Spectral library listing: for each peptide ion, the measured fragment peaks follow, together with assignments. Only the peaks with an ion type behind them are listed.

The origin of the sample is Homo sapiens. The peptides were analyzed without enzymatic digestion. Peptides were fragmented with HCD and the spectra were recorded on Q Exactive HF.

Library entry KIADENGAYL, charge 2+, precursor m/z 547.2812
84.045   2% <imm. E-H2O>
84.082   12% <imm. K-NH3>
86.097   30% <imm. L/I>
87.056   2% <imm. N>
102.056   2% <imm. E>
132.102   32% <y1>
136.076   100% <imm. Y>
159.077   1% <int AD-CO>
187.072   1% <int AD>
214.192   2% <a2>
242.187   1% <b2>
243.109   2% <int NGA>
295.166   29% <y2>
313.224   2% <b3>
336.172   2% <b6++>
364.683   4% <b7++>
428.251   2% <b4>
557.293   2% <b5>
671.338   1% <b6>
710.346   2% <b7-H2O>
711.330   2% <b7-NH3>
728.359   14% <b7>
771.401   7% <a8>
781.386   3% <b8-H2O>
782.368   5% <b8-NH3>
799.396   30% <b8>
934.467   2% <a9>
944.451   1% <b9-H2O>
945.439   1% <b9-NH3>
962.461   7% <b9>
P(correct): 99%